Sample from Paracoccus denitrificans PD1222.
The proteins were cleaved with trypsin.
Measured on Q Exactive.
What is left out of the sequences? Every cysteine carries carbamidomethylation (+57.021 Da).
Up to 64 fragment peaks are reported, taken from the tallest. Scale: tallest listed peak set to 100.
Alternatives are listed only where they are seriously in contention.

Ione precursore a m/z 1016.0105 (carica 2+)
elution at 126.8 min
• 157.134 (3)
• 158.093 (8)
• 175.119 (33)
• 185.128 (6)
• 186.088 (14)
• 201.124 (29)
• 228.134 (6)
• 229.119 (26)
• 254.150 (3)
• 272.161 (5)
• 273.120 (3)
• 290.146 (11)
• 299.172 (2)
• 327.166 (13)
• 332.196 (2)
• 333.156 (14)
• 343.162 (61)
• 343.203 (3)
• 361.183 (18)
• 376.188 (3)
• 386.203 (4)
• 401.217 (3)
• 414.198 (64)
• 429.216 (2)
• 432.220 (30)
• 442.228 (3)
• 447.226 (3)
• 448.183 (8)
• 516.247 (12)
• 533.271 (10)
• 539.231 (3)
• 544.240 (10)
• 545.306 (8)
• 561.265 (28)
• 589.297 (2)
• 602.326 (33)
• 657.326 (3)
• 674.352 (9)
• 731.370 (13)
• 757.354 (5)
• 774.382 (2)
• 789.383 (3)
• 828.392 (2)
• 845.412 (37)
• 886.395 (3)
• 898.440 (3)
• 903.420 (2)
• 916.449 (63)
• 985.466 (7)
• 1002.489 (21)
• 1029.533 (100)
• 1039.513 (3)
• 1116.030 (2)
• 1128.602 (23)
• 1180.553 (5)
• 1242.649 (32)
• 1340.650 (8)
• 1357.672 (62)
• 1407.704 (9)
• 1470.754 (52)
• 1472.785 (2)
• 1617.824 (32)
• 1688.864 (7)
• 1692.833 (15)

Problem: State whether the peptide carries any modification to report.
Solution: No, nothing to report.

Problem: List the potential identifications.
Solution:
- DINAFLDNVLANEGLAADR | 99%

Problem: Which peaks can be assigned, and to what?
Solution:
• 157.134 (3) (internal LA-CO)
• 158.093 (8) (y1-NH3+)
• 175.119 (33) (y1+)
• 185.128 (6) (internal LA)
• 186.088 (14) (internal NA)
• 201.124 (29) (a2+)
• 228.134 (6) (internal IN)
• 229.119 (26) (b2+)
• 254.150 (3) (?)
• 272.161 (5) (?)
• 273.120 (3) (y2-NH3+)
• 290.146 (11) (y2+)
• 299.172 (2) (internal INA)
• 327.166 (13) (?)
• 332.196 (2) (internal AFL)
• 333.156 (14) (internal NAF)
• 343.162 (61) (b3+)
• 343.203 (3) (?)
• 361.183 (18) (y3+)
• 376.188 (3) (internal FLD)
• 386.203 (4) (a4+)
• 401.217 (3) (?)
• 414.198 (64) (b4+)
• 429.216 (2) (?)
• 432.220 (30) (y4+)
• 442.228 (3) (internal LDNV)
• 447.226 (3) (internal AFLD)
• 448.183 (8) (?)
• 516.247 (12) (?)
• 533.271 (10) (a5+)
• 539.231 (3) (?)
• 544.240 (10) (b5-NH3+)
• 545.306 (8) (y5+)
• 561.265 (28) (b5+)
• 589.297 (2) (?)
• 602.326 (33) (y6+)
• 657.326 (3) (b6-NH3+)
• 674.352 (9) (b6+)
• 731.370 (13) (y7+)
• 757.354 (5) (?)
• 774.382 (2) (?)
• 789.383 (3) (b7+)
• 828.392 (2) (y8-NH3+)
• 845.412 (37) (y8+)
• 886.395 (3) (b8-NH3+)
• 898.440 (3) (y9-H2O+)
• 903.420 (2) (b8+)
• 916.449 (63) (y9+)
• 985.466 (7) (b9-NH3+)
• 1002.489 (21) (b9+)
• 1029.533 (100) (y10+)
• 1039.513 (3) (?)
• 1116.030 (2) (?)
• 1128.602 (23) (y11+)
• 1180.553 (5) (?)
• 1242.649 (32) (y12+)
• 1340.650 (8) (y13-NH3+)
• 1357.672 (62) (y13+)
• 1407.704 (9) (?)
• 1470.754 (52) (y14+)
• 1472.785 (2) (?)
• 1617.824 (32) (y15+)
• 1688.864 (7) (y16+)
• 1692.833 (15) (?)